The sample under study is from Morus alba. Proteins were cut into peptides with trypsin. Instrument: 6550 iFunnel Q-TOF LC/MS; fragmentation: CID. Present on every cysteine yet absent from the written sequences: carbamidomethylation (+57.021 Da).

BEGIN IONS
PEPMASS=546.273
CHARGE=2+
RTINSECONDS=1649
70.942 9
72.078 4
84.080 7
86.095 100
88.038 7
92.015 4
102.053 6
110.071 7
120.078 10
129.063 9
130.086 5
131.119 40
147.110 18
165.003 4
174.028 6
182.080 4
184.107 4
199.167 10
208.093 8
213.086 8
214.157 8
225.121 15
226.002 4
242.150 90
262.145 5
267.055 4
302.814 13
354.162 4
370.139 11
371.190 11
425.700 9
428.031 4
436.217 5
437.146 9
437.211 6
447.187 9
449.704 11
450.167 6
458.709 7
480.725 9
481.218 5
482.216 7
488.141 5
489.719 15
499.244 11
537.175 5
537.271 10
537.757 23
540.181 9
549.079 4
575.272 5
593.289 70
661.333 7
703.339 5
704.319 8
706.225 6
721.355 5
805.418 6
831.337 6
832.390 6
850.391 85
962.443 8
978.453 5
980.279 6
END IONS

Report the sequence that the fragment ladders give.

Precursor (2+) at m/z 546.273: neutral mass 1090.531 Da.

y series, reading in from the C-terminus, initial value water plus a proton (19.018):
y1 147.110: +128.092 = K
y2 262.145: +115.035 = D
y(n) 593.289: +331.144 = an open gap
y(n) 721.355: +128.066 = Q
y(n) 850.391: +129.036 = E
y(n) 978.453: +128.062 = Q
Taking the last y ion from MH+ leaves 113.09 = L/I

Reading the b ions from the N-terminus, with a proton (1.007) as the start:
b2 242.150: +241.143 = a gap (could be L/I + Q, in either order)
b3 371.190: +129.040 = E
b4 499.244: +128.054 = Q

Reading, N- to C-terminus: LQEQ{331.144}DK (unresolved stretches are given as masses). Any L could be I.

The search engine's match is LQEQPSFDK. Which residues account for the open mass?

PSF accounts for the 331.144 gap (calc. 331.153).
Total: 1090.529 Da calculated, 1090.531 Da from the precursor.

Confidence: 0.99
Peak identities:
Imm-K-NH3	84.080
Imm-L/I	86.095
Imm-D	88.038
Imm-F	120.078
y1-NH3	130.086
y1	147.110
a2	214.157
b2-NH3	225.121
b2	242.150
y2	262.145
b3-NH3	354.162
b3	371.190
y7²⁺	425.700
int PSFD	447.187
y8-H2O²⁺	480.725
y8-NH3²⁺	481.218
b4-NH3	482.216
b4	499.244
parent-H2O²⁺	537.271
parent-NH3²⁺	537.757
y5-H2O	575.272
y5	593.289
y6-H2O	703.339
y6-NH3	704.319
y6	721.355
y7-H2O	832.390
y7	850.391
y8	978.453